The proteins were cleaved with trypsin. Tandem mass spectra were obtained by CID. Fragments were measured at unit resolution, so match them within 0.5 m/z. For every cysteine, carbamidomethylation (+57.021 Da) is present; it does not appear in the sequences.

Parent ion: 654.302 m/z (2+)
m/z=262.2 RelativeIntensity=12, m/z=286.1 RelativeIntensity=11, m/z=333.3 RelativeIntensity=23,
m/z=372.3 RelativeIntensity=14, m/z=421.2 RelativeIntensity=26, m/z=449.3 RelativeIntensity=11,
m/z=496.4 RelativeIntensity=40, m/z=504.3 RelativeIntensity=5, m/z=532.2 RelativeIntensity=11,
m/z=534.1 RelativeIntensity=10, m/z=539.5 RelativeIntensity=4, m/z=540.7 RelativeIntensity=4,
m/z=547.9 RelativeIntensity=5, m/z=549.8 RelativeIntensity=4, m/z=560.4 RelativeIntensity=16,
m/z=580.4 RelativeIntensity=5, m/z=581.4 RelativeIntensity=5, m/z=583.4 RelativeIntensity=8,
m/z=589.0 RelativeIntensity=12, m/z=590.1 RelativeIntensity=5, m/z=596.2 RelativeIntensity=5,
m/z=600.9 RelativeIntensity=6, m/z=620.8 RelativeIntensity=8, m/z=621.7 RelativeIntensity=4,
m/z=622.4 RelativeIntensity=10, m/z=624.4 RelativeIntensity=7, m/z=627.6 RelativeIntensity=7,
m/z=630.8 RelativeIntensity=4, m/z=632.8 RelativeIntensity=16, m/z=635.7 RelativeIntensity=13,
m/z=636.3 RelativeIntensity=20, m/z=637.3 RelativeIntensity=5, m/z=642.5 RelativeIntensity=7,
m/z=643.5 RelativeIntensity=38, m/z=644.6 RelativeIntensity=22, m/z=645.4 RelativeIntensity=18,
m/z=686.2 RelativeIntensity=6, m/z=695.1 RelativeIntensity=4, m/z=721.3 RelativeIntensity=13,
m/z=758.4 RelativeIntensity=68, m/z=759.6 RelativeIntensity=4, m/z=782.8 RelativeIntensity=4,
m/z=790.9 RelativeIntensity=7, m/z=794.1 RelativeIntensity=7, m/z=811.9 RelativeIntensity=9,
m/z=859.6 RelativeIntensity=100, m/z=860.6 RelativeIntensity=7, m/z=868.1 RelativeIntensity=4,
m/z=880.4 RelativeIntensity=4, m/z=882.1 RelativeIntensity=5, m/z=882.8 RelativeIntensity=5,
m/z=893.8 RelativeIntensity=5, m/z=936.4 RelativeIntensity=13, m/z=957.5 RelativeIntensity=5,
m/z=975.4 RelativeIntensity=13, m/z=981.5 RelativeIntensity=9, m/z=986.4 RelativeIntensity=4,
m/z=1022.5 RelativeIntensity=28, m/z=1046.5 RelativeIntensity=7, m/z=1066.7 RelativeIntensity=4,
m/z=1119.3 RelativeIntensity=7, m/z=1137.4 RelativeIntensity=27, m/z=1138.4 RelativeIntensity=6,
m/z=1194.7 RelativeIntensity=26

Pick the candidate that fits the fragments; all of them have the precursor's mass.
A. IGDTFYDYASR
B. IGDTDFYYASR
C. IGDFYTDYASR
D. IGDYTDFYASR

D - IGDYTDFYASR. Matching b and y ions: 11 for A, 10 for B, 11 for C and 15 for D.

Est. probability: 0.99
What each peak is: y2 (262.2), y3 (333.3), y4 (496.4), y5 (643.5), y6 (758.4), y7 (859.6), y8 (1022.5), y9 (1137.4), y10 (1194.7), b3 (286.1), b4 (449.3), b8 (975.4), b9 (1046.5), y9-H2O++ (560.4), y10-H2O++ (589.0), b5-H2O (532.2), b8-H2O (957.5), a4 (421.2), y7 iso1 (860.6), y9 iso1 (1138.4)